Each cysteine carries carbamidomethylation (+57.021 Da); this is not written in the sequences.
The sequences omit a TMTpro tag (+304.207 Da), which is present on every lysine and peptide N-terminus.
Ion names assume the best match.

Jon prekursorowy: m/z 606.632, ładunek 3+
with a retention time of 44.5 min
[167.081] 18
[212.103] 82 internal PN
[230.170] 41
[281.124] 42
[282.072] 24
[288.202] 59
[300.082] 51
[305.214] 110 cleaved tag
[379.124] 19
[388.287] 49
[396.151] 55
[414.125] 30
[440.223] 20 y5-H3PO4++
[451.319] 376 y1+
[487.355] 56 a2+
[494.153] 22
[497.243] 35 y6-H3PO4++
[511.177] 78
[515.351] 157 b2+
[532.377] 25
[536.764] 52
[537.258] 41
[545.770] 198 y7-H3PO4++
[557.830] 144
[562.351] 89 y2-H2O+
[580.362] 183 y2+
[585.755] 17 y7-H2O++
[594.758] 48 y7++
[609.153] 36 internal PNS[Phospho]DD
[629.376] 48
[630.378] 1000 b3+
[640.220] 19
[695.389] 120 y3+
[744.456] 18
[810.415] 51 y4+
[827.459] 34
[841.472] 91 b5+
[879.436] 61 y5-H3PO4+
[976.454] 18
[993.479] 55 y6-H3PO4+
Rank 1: PLDPNS[Phospho]DDEK
Est. probability: 99%
Also possible: nothing close
Formula: C62[13C]14H123N14[15N]4O30P
Theoretical neutral mass: 1816.8741 Da
Matched intensity: 76%
Precursor neutral mass: 1816.874 Da
Residues the ladder does not order: P1-L2, P4-N5

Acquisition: Taxonomy: Homo sapiens. Sample conditions: run type: fraction series; extract: Fe-NTA phosphopeptide enrichment; fraction: 14. The digesting enzyme was trypsin. Note that the data were acquired on Orbitrap Ascend with HCD fragmentation.